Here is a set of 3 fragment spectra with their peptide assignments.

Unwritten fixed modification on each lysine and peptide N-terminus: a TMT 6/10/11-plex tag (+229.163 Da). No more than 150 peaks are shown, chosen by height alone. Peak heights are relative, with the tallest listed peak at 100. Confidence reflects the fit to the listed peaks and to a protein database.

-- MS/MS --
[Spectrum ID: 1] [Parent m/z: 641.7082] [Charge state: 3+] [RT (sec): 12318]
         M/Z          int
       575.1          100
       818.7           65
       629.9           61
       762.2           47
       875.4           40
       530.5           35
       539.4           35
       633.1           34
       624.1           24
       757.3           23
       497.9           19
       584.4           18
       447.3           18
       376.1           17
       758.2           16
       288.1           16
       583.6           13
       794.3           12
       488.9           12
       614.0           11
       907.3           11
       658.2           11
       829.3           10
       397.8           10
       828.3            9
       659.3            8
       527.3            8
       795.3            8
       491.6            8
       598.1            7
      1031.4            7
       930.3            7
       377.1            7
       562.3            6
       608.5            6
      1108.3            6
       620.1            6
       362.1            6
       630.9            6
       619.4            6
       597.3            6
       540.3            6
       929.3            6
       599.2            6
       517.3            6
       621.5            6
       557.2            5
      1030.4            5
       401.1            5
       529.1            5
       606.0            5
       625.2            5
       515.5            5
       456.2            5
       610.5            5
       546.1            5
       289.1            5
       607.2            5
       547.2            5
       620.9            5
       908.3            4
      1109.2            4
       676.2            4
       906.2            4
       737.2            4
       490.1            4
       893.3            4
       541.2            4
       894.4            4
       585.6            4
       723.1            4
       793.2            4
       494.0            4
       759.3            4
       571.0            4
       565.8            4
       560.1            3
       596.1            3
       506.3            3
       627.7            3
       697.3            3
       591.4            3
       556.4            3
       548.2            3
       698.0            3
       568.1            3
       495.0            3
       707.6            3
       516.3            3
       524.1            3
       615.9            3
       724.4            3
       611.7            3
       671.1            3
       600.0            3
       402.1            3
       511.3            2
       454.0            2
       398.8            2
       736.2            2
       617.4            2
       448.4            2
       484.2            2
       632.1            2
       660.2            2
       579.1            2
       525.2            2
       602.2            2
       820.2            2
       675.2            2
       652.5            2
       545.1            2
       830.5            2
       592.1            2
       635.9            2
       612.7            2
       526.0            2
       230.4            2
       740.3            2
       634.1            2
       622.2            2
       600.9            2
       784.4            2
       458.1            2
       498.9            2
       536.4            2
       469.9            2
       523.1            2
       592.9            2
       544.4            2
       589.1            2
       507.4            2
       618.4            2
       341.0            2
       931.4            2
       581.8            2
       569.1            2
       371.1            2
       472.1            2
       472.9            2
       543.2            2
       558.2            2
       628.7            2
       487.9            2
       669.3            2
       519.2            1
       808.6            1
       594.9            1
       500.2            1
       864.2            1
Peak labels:
| m/z | ion |
|---|---|
| 575.1 | b10-H2O++ |
| 818.7 | b14++ |
| 762.2 | b13++ |
| 875.4 | b15++ or b7-H2O |
| 530.5 | y4 |
| 539.4 | b9-H2O++ or b3 |
| 633.1 | b11++ |
| 757.3 | y6 |
| 497.9 | b8++ |
| 447.3 | b7++ |
| 288.1 | y2 |
| 583.6 | b10++ |
| 794.3 | b6 |
| 488.9 | b8-H2O++ |
| 658.2 | y5 |
| 397.8 | b6++ |
| 828.3 | y7 |
| 929.3 | y8 |
| 1030.4 | y9 |
| 401.1 | y3 |
Match: DPPLAAVTTAVQELLR, high, 99%
Organism: Homo sapiens

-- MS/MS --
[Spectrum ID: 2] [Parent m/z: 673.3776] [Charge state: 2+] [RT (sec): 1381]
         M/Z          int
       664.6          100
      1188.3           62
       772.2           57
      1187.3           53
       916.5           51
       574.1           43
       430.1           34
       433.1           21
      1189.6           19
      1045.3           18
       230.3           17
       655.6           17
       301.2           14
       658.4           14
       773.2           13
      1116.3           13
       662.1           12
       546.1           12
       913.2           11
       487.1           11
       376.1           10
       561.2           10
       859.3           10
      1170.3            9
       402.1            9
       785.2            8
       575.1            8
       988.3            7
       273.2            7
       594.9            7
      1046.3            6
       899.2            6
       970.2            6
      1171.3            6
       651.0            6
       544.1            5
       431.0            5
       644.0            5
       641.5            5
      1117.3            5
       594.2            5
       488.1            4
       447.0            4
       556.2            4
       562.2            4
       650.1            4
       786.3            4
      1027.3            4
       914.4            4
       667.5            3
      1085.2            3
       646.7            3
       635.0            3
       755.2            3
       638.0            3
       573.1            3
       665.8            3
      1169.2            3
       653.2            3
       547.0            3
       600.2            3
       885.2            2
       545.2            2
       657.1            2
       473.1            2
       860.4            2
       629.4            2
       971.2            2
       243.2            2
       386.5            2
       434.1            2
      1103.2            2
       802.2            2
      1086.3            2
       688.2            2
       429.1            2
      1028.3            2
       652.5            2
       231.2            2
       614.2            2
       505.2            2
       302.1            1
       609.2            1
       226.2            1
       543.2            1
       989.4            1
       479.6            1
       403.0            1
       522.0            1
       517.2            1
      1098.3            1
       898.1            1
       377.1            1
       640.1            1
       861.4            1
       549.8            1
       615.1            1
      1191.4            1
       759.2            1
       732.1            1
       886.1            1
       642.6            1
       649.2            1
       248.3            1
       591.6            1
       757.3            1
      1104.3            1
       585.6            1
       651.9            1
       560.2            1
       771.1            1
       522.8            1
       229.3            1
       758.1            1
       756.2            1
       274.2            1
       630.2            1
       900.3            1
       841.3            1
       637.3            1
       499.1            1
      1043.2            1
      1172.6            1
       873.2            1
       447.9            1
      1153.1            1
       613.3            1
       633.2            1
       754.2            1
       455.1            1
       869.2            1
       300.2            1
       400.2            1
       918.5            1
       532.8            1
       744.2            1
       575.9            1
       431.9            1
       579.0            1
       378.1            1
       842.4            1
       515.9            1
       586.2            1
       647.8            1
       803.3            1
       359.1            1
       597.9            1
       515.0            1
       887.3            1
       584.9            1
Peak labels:
| m/z | ion |
|---|---|
| 664.6 | p-H2O++ |
| 772.2 | y5 |
| 916.5 | y7 |
| 574.1 | b4 |
| 430.1 | b2 |
| 433.1 | y2 |
| 1045.3 | y8 |
| 301.2 | b1 |
| 773.2 | y5 M+1 |
| 546.1 | a4 |
| 913.2 | b7 |
| 487.1 | b3 |
| 376.1 | y1 |
| 561.2 | y3 |
| 859.3 | y6 |
| 402.1 | a2 |
| 785.2 | b6 |
| 575.1 | b4 M+1 |
| 1046.3 | y8 M+1 |
| 970.2 | b8 |
| 544.1 | y3-NH3 |
| 431.0 | b2 M+1 |
| 488.1 | b3 M+1 |
| 556.2 | b4-H2O |
| 562.2 | y3 M+1 |
| 786.3 | b6 M+1 |
| 1027.3 | y8-H2O |
| 914.4 | b7 M+1 |
| 755.2 | y5-NH3 |
| 653.2 | b5-H2O |
| 545.2 | y3-NH3 M+1 |
| 860.4 | y6 M+1 |
| 971.2 | b8 M+1 |
| 434.1 | y2 M+1 |
| 377.1 | y1 M+1 |
| 756.2 | y5-NH3 M+1 |
Match: AEGSPNQGK, high, 99%
Organism: Homo sapiens

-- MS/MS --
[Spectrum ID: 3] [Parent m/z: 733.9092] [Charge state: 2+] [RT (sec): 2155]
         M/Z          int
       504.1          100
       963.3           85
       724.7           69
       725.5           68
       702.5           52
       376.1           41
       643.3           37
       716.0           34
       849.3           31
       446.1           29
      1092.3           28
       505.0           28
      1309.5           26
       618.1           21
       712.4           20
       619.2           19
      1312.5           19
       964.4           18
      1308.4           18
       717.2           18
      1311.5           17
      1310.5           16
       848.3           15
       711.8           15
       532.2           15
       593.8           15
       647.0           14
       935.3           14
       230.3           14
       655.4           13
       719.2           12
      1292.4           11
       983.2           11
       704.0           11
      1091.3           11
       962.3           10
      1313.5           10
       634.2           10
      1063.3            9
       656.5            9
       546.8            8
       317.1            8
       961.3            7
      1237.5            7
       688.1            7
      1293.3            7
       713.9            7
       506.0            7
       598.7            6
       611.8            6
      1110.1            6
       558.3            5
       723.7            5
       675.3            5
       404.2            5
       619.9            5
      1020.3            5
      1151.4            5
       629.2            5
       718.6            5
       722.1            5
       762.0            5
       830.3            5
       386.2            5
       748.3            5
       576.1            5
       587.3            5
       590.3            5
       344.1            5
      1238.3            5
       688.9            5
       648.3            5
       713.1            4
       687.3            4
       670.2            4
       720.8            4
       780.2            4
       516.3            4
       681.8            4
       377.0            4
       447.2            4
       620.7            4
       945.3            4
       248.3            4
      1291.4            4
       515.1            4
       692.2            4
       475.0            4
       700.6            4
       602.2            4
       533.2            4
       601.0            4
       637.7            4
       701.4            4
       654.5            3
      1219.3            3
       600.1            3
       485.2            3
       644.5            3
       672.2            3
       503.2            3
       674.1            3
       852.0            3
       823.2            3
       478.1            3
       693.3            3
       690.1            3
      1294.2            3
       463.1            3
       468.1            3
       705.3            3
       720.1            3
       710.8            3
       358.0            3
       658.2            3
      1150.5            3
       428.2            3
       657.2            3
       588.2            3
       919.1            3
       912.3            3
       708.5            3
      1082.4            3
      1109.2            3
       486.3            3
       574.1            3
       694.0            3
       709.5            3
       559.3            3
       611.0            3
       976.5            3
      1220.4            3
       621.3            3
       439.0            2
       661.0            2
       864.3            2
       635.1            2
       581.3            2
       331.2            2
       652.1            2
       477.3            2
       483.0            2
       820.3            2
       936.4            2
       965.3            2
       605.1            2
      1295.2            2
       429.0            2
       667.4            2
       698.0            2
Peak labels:
| m/z | ion |
|---|---|
| 504.1 | y3 |
| 963.3 | b7 |
| 724.7 | p-H2O++ |
| 376.1 | y1 |
| 849.3 | y6 |
| 618.1 | b4 |
| 619.2 | y4 |
| 964.4 | b7 M+1 |
| 848.3 | b6 |
| 532.2 | y8++ |
| 935.3 | a7 |
| 719.2 | b5 |
| 1091.3 | b9 |
| 962.3 | y7 |
| 1063.3 | y8 or a9 |
| 317.1 | b1 |
| 1020.3 | b8 |
| 830.3 | b6-H2O |
| 386.2 | b2-H2O |
| 748.3 | y5 |
| 590.3 | a4 |
| 377.0 | y1 M+1 |
| 600.1 | b4-H2O |
| 720.1 | b5 M+1 |
| 1150.5 | y9 |
Match: SSTLTEDGAK, high, 99%
Organism: Homo sapiens

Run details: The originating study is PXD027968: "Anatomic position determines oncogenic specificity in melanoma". The material is from Homo sapiens. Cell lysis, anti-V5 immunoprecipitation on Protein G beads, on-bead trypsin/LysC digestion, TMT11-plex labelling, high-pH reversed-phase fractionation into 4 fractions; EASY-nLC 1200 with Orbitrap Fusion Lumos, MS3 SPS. Sample conditions: strain: WM3918; material: melanoma cells; genotype: CRKL overexpression; extract: anti-V5 immunoprecipitation; multiplexed groups: V5-tagged CRKL bait (6 replicates) and untagged CRKL control (5 replicates). The proteins were cleaved with trypsin. The fragmentation method was CID, and the measurements were made on Orbitrap Fusion Lumos. Fragment masses are of low resolution, good to about 0.5 m/z.